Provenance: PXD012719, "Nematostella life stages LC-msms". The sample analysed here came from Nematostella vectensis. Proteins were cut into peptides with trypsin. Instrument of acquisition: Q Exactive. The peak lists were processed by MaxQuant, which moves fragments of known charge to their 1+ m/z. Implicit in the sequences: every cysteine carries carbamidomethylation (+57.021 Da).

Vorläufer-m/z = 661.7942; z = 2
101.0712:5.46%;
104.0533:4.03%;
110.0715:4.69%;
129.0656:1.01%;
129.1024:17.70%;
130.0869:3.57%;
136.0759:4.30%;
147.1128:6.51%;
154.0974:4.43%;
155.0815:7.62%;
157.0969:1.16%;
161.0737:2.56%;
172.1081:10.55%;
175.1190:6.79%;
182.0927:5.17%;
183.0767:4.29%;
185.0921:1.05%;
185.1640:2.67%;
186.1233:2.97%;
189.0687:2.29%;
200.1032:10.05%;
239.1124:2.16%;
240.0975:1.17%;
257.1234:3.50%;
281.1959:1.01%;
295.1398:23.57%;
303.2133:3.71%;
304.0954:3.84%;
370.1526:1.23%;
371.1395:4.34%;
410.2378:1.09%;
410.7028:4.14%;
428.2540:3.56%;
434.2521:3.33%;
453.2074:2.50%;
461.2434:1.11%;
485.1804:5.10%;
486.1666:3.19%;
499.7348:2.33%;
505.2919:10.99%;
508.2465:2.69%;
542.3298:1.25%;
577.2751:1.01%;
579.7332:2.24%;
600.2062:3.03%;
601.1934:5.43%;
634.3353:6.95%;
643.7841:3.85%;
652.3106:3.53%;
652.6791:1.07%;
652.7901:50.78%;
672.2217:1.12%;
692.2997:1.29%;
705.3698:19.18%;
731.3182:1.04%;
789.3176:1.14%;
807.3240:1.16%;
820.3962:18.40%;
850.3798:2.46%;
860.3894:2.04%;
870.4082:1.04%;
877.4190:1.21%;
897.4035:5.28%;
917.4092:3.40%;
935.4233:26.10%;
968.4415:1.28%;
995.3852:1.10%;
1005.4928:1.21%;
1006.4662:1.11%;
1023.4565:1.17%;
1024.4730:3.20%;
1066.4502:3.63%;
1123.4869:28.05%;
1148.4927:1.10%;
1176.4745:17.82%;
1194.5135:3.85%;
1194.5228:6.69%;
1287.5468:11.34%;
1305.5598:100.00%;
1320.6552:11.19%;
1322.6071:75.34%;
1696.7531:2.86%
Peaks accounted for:
101.0712	a1
104.0533	imm(M)
129.0656	int AG
129.1024	y1-18
130.0869	y1-17
147.1128	y1
161.0737	int GM-28
172.1081	a2
182.0927	b2-18
183.0767	b2-17
189.0687	int GM
200.1032	b2
239.1124	b3-18
240.0975	b3-17
257.1234	b3
303.2133	y2
304.0954	int GMD
370.1526	b4-18
371.1395	b4-17
410.7028	y7(2+)
434.2521	y3
485.1804	b5-18
486.1666	b5-17
505.2919	y4
579.7332	b11-18(2+)
600.2062	b6-18
601.1934	b6-17
634.3353	y5
652.7901	p-18(2+)
672.2217	b7-17
705.3698	y6
820.3962	y7
917.4092	y8-18
935.4233	y8
1066.4502	y9
1123.4869	y10
1176.4745	b11
1194.5228	y11
ID: QAGMDDAEAMRK
Estimated probability: 0.99
Elemental formula: C51H87N17O20S2
Error: -1.2 ppm
Explained intensity: 50%
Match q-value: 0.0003
Taxon: Nematostella vectensis
Stretches of unproven order: none